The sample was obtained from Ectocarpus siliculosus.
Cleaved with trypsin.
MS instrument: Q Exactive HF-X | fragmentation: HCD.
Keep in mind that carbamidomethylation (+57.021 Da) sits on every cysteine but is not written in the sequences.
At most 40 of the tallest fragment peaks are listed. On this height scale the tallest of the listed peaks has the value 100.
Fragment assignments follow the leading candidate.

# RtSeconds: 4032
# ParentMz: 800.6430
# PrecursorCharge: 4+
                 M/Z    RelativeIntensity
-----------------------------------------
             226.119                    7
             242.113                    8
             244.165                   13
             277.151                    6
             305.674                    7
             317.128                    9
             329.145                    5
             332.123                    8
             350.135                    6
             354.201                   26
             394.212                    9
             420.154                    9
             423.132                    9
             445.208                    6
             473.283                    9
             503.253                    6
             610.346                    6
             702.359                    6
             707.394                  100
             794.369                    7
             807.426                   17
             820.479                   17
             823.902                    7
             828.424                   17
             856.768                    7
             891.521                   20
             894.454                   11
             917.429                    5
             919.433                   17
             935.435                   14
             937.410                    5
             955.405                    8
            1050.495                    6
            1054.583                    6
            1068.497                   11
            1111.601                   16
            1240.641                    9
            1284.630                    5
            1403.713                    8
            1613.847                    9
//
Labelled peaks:
b(3)-H2O: 242.113
y(5)++: 305.674
int(GCV): 317.128
int(GDGV): 329.145
int(YEG-H2O): 332.123
int(YEG): 350.135
y(6)++: 354.201
b(4): 420.154
y(4): 473.283
int(PIYE): 503.253
y(5): 610.346
y(12)++: 702.359
y(6): 707.394
y(14)++: 807.426
y(7): 820.479
y(8): 891.521
y(25)+++: 894.454
y(9): 1054.583
y(10): 1111.601
y(11): 1240.641
y(24)++: 1284.630
y(12): 1403.713
y(14): 1613.847
Peptide call: TTGCVLDSGDGVSHTVPIYEGYALPHAINR - fairly high
Calculated monoisotopic mass: 3198.5404 Da
Error: +0.8 ppm
Observed mass: 3198.543 Da
Stretches of unproven order: T1-C4, D7-V16, P17-I18, A27-R30